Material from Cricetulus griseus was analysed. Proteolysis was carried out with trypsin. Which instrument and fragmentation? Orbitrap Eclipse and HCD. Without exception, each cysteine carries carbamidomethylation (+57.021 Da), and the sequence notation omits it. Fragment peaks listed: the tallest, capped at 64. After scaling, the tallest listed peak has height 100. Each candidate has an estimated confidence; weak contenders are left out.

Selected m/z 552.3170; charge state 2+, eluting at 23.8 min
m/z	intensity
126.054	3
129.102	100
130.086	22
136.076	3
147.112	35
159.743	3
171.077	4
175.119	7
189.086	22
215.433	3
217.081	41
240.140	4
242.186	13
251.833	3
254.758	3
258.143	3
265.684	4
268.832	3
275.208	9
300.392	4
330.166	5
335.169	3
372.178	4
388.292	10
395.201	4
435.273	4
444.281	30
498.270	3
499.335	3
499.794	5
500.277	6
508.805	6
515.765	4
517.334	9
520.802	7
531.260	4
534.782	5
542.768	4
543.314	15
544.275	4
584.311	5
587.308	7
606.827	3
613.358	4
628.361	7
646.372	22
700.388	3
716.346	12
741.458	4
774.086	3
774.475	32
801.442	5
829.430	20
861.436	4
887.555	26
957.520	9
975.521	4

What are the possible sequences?
DTIEKLKEK (prob. 90%) / DTIKELKEK (prob. 5%)
These differ by one swap of neighbours.

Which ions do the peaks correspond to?
129.102 -> y(1)-H2O, 130.086 -> y(1)-NH3, 147.112 -> y(1), 189.086 -> a(2), 217.081 -> b(2), 242.186 -> internal KL, 258.143 -> y(2)-H2O, 330.166 -> b(3), 435.273 -> y(7)-H2O 2+, 444.281 -> y(7) 2+, 517.334 -> y(4), 543.314 -> parent-H2O 2+, 587.308 -> b(5), 700.388 -> b(6), 774.475 -> y(6), 887.555 -> y(7), 957.520 -> b(8)

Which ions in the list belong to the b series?
b2, b3, b5, b6 and b8.